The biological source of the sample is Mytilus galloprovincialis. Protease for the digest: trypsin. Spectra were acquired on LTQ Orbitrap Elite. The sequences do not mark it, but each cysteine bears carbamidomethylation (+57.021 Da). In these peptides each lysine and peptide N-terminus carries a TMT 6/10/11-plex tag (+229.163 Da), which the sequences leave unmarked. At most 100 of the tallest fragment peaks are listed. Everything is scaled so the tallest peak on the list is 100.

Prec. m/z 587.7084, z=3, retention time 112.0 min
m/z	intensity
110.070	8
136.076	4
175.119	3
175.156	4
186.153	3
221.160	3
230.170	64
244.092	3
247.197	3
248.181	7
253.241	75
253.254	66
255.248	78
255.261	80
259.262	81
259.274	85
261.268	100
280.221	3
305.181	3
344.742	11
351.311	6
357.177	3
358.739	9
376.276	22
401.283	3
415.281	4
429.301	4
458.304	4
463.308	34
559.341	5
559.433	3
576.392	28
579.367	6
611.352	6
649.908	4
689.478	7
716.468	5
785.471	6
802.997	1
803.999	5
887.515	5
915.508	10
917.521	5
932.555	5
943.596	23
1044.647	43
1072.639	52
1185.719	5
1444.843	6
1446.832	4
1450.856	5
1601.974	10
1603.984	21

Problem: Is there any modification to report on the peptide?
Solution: None.

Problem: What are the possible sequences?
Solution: KELNEILSK, 99%

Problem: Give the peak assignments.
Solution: tag ion at 230.170, b5 at 1072.639, a5 at 1044.647, y2 at 463.308, y3 at 576.392, b4 at 943.596, y1 at 376.276, b2 2+ at 358.739, y4 at 689.478, b6 at 1185.719, y6 at 932.555, b2 at 716.468, b7 2+ at 649.908, b3 2+ at 415.281, a1 at 559.433

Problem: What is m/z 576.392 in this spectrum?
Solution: m/z 576.392 corresponds to y3, i.e. the last 3 residues (LSK), charge 1+.